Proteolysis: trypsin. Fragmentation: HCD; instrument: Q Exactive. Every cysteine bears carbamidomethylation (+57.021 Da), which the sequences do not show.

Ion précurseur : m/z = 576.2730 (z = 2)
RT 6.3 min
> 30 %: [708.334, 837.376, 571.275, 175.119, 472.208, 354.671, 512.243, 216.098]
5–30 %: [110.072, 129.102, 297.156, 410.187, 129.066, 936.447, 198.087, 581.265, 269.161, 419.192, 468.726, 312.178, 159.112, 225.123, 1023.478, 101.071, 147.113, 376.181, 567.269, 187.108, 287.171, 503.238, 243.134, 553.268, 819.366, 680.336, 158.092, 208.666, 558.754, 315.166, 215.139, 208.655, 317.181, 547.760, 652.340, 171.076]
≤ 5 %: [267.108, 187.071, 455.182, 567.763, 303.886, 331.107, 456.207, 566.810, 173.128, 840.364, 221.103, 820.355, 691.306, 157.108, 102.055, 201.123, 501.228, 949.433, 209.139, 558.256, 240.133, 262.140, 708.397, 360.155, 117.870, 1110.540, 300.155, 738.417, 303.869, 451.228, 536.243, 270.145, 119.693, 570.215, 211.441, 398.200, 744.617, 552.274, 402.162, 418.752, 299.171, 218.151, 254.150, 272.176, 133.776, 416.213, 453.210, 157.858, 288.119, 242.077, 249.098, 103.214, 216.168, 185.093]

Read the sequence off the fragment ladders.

The 2+ precursor ion, m/z 576.2730, has neutral mass 1150.531 Da.

y series, C-terminal residue first, counted from water plus a proton (19.018):
y1 175.119: +156.101 = R
y2 312.178: +137.059 = H
y3 472.208: +160.030 = C(+57.02)
y4 571.275: +99.067 = V
y5 708.334: +137.059 = H
y6 837.376: +129.042 = E
y7 936.447: +99.071 = V
y8 1023.478: +87.031 = S
How far from the last y ion to MH+? 128.06 = perhaps Q, or A + G (order unknown)

b ladder, read from the N-terminal end, beginning with a proton (1.007):
b ion 129.066: +128.059 = perhaps Q, or A + G (order unknown)
b ion 216.098: +87.032 = S
b ion 315.166: +99.068 = V
b ion 581.265: +266.099 = perhaps E + H (order unknown)
b ion 680.336: +99.071 = V
b ion 840.364: +160.028 = C(+57.02)
Between the last b ion and the whole peptide (MH+ - H2O): 293.16 = perhaps H + R (order unknown)

Together the steps give [128.059 Da]SVEHVCHR, with each open stretch written as its mass.

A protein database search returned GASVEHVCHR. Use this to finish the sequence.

128.059 = GA (calculated 128.059)
Total: 1150.530 Da calculated, 1150.531 Da from the precursor.

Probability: 0.99
Fragment ions:
- a_2, 101.07
- imm(E), 102.06
- imm(H), 110.07
- b_2, 129.07
- y_1-H2O, 157.11
- y_1-NH3, 158.09
- int SV-CO, 159.11
- y_1, 175.12
- int SV, 187.11
- b_3-H2O, 198.09
- b_3, 216.10
- int EH-H2O, 249.10
- int EH, 267.11
- a_4, 287.17
- b_4-H2O, 297.16
- y_2, 312.18
- b_4, 315.17
- y_5^2+, 354.67
- y_6-H2O^2+, 410.19
- y_6^2+, 419.19
- int SVEH, 453.21
- y_3-NH3, 455.18
- y_7^2+, 468.73
- y_3, 472.21
- y_8-H2O^2+, 503.24
- y_8^2+, 512.24
- y_9^2+, 547.76
- y_4-H2O, 553.27
- p-H2O^2+, 567.27
- p-NH3^2+, 567.76
- y_4, 571.28
- b_6, 581.27
- a_7, 652.34
- b_7, 680.34
- y_5-NH3, 691.31
- y_5, 708.33
- y_6-H2O, 819.37
- y_6-NH3, 820.36
- y_6, 837.38
- b_8, 840.36
- y_7, 936.45
- y_8, 1023.48